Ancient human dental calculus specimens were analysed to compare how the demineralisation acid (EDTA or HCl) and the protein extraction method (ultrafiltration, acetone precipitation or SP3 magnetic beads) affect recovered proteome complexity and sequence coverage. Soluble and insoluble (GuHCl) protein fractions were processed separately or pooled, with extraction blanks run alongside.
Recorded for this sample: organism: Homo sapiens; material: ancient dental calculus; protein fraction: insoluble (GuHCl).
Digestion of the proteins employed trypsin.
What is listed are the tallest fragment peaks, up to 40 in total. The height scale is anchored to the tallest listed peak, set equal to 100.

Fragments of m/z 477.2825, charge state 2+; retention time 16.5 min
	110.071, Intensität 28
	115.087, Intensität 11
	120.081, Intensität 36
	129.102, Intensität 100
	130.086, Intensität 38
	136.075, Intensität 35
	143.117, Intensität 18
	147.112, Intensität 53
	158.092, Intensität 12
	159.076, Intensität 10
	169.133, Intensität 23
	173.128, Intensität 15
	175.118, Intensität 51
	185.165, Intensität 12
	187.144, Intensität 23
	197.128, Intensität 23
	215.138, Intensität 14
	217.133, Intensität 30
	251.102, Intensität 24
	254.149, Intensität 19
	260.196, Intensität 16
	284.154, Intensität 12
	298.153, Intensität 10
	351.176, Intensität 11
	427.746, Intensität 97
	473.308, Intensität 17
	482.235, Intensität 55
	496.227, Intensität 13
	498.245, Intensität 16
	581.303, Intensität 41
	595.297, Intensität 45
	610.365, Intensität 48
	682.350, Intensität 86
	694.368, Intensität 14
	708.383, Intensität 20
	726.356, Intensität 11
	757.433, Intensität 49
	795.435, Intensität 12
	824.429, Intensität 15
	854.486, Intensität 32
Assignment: VPFHNVIK
Probability: 0.99
Modified residues: none
Precursor mass error: +1.1 ppm
Residues the ladder does not order: none
Fragment assignments:
110.071  imm. H
120.081  imm. F
129.102  y1-H2O
130.086  y1-NH3
147.112  y1
169.133  a2
197.128  b2
260.196  y2
298.153  b5++
351.176  internal HNV
427.746  y7++
473.308  y4
496.227  internal PFHN
498.245  internal FHNV
595.297  b5
610.365  y5
694.368  b6
708.383  internal PFHNVI
757.433  y6
854.486  y7